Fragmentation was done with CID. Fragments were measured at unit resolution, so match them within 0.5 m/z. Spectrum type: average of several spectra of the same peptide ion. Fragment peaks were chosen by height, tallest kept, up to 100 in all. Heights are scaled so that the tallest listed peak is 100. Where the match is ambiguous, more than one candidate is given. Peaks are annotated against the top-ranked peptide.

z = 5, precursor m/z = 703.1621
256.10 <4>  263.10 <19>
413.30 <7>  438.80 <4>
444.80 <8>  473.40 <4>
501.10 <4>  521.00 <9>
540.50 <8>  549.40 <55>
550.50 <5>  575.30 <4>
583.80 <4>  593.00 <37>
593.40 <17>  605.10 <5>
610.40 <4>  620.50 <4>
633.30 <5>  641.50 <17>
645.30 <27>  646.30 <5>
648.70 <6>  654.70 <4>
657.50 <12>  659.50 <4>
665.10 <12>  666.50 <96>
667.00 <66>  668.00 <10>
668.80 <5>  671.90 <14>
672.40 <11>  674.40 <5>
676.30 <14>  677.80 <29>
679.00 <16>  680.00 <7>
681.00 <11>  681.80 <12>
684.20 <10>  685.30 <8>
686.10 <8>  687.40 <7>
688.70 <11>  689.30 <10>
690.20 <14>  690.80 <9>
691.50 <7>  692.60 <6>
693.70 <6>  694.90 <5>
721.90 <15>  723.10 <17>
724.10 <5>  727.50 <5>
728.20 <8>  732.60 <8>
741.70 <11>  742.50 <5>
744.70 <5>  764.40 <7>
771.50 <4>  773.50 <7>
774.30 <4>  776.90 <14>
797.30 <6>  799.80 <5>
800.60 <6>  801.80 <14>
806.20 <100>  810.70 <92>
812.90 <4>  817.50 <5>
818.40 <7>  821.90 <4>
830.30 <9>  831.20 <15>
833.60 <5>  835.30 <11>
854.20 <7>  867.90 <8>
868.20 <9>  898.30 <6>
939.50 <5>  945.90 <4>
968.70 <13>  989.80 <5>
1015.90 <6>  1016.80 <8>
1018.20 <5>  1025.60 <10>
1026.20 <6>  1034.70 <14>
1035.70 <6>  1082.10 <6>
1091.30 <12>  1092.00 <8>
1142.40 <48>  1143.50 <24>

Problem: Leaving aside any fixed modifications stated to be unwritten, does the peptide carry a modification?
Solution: Negative.

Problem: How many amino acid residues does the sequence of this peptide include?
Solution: 33 residues in total.

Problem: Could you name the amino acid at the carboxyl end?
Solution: R = arginine.

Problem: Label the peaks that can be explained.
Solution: 256.10 -> b3-18 | 521.00 -> y10(2+) | 549.40 -> y11(2+) | 593.00 -> y12(2+) | 641.50 -> b12(2+) | 666.50 -> y13(2+) | 677.80 -> y19(3+) | 723.10 -> y14(2+) | 741.70 -> b14(2+) | 810.70 -> b8 | 831.20 -> y16(2+) | 833.60 -> b16(2+) | 1025.60 -> b19-18(2+) or a10 | 1034.70 -> b19(2+) | 1091.30 -> b20(2+) | 1142.40 -> y32(3+)

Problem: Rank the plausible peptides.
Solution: SSVPIVNLKDEVLSPSWDTLFSGSQGQLHSGAR (99%)

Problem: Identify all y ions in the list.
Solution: y10, y11, y12, y13, y14, y16, y19 and y32.

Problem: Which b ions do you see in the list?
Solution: b8, b12, b14, b16, b19 and b20.

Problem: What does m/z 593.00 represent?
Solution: m/z: 593.00 | Ion: y12(2+) | Description: the last 12 residues (SGSQGQLHSGAR), charge 2+